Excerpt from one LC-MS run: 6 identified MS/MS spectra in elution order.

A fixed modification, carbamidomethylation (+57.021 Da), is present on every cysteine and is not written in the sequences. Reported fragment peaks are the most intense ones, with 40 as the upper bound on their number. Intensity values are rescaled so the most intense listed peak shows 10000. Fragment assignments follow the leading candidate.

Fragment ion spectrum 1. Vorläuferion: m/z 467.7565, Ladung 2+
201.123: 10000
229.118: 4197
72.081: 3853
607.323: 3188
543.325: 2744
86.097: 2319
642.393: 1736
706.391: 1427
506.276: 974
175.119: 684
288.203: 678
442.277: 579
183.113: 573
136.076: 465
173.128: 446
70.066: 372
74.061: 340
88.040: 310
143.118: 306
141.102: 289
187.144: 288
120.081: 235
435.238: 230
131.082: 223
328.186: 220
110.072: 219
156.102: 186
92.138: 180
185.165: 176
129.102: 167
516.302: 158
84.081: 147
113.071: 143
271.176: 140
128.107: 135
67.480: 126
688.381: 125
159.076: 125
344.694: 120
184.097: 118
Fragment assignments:
m/z 175.119: y1+ +R
m/z 288.203: y2+ +L
m/z 435.238: y3+ +M(ox)
m/z 506.276: y4+ +A
m/z 607.323: y5+ +T
m/z 706.391: y6+ +V
m/z 229.118: b2+ +DL
m/z 328.186: b3+ +V
m/z 271.176: y2-NH3+
m/z 442.277: y4-CH4SO+
m/z 543.325: y5-CH4SO+
m/z 642.393: y6-CH4SO+
m/z 688.381: y6-H2O+
m/z 344.694: y6-H2O++
m/z 88.040: a1+
m/z 201.123: a2+
m/z 72.081: immonium V
m/z 74.061: immonium T
m/z 86.097: immonium L/I
Possible identities:
- DLVTAM(ox)LR [almost certain]

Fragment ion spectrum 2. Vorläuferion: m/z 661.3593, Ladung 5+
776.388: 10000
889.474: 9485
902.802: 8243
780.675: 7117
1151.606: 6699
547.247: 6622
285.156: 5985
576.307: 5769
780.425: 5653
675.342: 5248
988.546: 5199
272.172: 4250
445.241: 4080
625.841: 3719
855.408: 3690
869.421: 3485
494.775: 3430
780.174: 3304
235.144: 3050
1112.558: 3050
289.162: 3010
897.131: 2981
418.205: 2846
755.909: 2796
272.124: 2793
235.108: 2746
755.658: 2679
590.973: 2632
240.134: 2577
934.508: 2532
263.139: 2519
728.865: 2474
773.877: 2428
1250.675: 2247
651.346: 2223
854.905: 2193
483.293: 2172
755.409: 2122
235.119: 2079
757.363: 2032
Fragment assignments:
m/z 289.162: y3+ +GGR
m/z 418.205: y4+ +E
m/z 547.247: y5+ +E
m/z 675.342: y6+ +K
m/z 776.388: y7+ +T
m/z 889.474: y8+ +L
m/z 445.241: y8++
m/z 988.546: y9+ +V
m/z 494.775: y9++
m/z 1151.606: y10+ +Y
m/z 576.307: y10++
m/z 1250.675: y11+ +V
m/z 625.841: y11++
m/z 1112.558: y19++
m/z 902.802: y24+++
m/z 285.156: b3+ +GQV
m/z 235.119: internal PH
m/z 235.144: internal VY-CO
m/z 263.139: internal VY
m/z 483.293: internal PGSIK
Possible identities:
- GQVLAKPGSIKPHTYFEAQVYVLTKEEGGR [highly likely]

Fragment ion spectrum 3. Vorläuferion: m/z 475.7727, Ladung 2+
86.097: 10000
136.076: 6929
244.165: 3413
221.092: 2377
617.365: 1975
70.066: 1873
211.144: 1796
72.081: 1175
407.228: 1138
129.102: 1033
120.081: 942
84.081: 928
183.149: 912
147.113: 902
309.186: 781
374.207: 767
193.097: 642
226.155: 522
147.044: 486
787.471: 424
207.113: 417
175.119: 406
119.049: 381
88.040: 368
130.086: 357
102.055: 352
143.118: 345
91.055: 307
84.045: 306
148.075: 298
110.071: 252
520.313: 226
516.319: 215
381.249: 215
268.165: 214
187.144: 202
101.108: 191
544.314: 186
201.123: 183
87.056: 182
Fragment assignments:
m/z 147.113: y1+ +K
m/z 244.165: y2+ +P
m/z 407.228: y3+ +Y
m/z 520.313: y4+ +L
m/z 617.365: y5+ +P
m/z 309.186: y5++
m/z 787.471: y7+ +GL
m/z 221.092: b2+ +YG
m/z 544.314: b5+ +LPL
m/z 129.102: y1-H2O+
m/z 130.086: y1-NH3+
m/z 226.155: y2-H2O+
m/z 193.097: a2+
m/z 516.319: a5+
m/z 183.149: internal LP-CO
m/z 211.144: internal LP
m/z 268.165: internal GLP
m/z 374.207: internal PLY
m/z 381.249: internal GLPL
m/z 70.066: immonium P
m/z 84.081: immonium K-NH3
m/z 86.097: immonium L/I
m/z 101.108: immonium K
m/z 136.076: immonium Y
Possible identities:
- YGLPLYPK [almost certain]

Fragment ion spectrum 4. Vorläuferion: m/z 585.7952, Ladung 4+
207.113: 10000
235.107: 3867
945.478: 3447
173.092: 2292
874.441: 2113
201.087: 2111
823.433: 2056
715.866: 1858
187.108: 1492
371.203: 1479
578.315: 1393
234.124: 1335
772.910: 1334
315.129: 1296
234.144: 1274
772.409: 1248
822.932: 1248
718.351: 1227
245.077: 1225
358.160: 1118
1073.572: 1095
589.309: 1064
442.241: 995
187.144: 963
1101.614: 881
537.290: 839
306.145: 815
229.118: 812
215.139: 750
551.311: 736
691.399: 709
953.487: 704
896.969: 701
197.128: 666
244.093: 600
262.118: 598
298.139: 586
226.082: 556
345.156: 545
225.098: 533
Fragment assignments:
m/z 234.144: y2+ +SK
m/z 371.203: y3+ +H
m/z 442.241: y4+ +A
m/z 589.309: y5+ +F
m/z 718.351: y6+ +E
m/z 874.441: y8+ +GV
m/z 945.478: y9+ +A
m/z 1073.572: y10+ +K
m/z 537.290: y10++
m/z 715.866: y13++ +DEL
m/z 772.409: y14++ +L
m/z 822.932: y15++ +T
m/z 953.487: y17++ +NF
m/z 235.107: b2+ +AY
m/z 306.145: b3+ +A
m/z 207.113: a2+
m/z 173.092: internal AE-CO
m/z 187.144: internal TL-CO
m/z 197.128: internal TL-H2O
m/z 201.087: internal AE
m/z 215.139: internal TL
m/z 225.098: internal HS
m/z 226.082: internal EN-H2O
m/z 229.118: internal LD
m/z 234.124: internal NF-CO
m/z 244.093: internal EN
m/z 245.077: internal DE
m/z 262.118: internal NF
m/z 315.129: internal AEN
m/z 358.160: internal LDE
m/z 772.910: y14++ isotope
m/z 823.433: y15++ isotope
Possible identities:
- AYAENFTLDELKAGVEFAHSK [almost certain]

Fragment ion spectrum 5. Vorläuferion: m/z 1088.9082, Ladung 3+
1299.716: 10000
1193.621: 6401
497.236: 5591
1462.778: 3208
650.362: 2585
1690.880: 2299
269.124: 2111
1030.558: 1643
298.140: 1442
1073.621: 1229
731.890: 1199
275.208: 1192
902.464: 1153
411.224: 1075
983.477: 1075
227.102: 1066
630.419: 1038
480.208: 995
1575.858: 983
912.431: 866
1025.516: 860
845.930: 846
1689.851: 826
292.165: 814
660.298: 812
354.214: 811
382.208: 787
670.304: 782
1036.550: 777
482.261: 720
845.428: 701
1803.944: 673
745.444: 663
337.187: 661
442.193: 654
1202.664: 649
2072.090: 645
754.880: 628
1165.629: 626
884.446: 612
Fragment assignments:
m/z 275.208: y2+ +KK
m/z 630.419: y5+ +ELI
m/z 745.444: y6+ +D
m/z 1073.621: y9+ +SQL
m/z 1202.664: y10+ +E
m/z 1299.716: y11+ +P
m/z 650.362: y11++
m/z 1462.778: y12+ +Y
m/z 731.890: y12++
m/z 1575.858: y13+ +I
m/z 1690.880: y14+ +D
m/z 2072.090: y18+
m/z 1036.550: y18++
m/z 292.165: b2+ +KY
m/z 1030.558: b10+
m/z 1193.621: b11+ +Y
m/z 1689.851: b16+
m/z 845.428: b16++
m/z 1165.629: y20-H2O++
m/z 227.102: internal PE
m/z 269.124: internal PNG
m/z 298.140: internal PAE
m/z 382.208: internal PNGI
m/z 411.224: internal PAEL
m/z 442.193: internal PESQ
m/z 482.261: internal PAELA
m/z 497.236: internal PNGID
m/z 670.304: internal PESQLD
m/z 845.930: b16++ isotope
Possible identities:
- KYPAELAGSLYPNGIDIYPESQLDELIKK [highly likely]

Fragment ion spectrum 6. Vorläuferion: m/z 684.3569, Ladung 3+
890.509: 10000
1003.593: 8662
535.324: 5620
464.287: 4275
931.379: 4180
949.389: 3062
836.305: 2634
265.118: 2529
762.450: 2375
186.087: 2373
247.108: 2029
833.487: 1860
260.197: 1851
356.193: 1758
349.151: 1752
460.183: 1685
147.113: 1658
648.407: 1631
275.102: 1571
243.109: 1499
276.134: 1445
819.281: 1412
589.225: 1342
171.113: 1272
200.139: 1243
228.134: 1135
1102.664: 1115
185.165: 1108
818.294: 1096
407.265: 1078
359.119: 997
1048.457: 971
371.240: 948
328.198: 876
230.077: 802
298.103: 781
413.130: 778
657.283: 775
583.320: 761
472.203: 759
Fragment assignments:
m/z 147.113: y1+ +K
m/z 260.197: y2+ +L
m/z 407.265: y3+ +F
m/z 464.287: y4+ +G
m/z 535.324: y5+ +A
m/z 648.407: y6+ +I
m/z 762.450: y7+ +N
m/z 833.487: y8+ +A
m/z 890.509: y9+ +G
m/z 1003.593: y10+ +L
m/z 1102.664: y11+ +V
m/z 836.305: b7+
m/z 949.389: b8+ +L
m/z 1048.457: b9+ +V
m/z 275.102: b2-H2O+
m/z 460.183: b4-H2O+
m/z 589.225: b5-H2O+
m/z 818.294: b7-H2O+
m/z 819.281: b7-NH3+
m/z 931.379: b8-H2O+
m/z 265.118: a2+
m/z 171.113: internal LG
m/z 186.087: internal GQ
m/z 200.139: internal NL-CO
m/z 228.134: internal NL
m/z 230.077: internal DN
m/z 243.109: internal GAN
m/z 276.134: internal AGF
m/z 349.151: internal YGQ
m/z 356.193: internal LGAN
m/z 359.119: internal EDN
m/z 472.203: internal EDNL
Possible identities:
- EYGQEDNLVLGANIAGFLK [almost certain]

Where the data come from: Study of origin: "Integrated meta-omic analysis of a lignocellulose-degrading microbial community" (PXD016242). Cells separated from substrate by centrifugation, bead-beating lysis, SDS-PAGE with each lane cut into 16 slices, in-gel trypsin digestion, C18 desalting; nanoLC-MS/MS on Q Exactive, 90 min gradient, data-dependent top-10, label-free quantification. The sample: organism: SEM1b microbial consortium (Ruminiclostridium thermocellum, Coprothermobacter proteolyticus, Methanothermobacter thermautotrophicus and others); material: cells from culture; medium: spruce cellulose medium; time: 23 h. The peptides result from digestion with trypsin. Data were collected with HCD fragmentation on Q Exactive.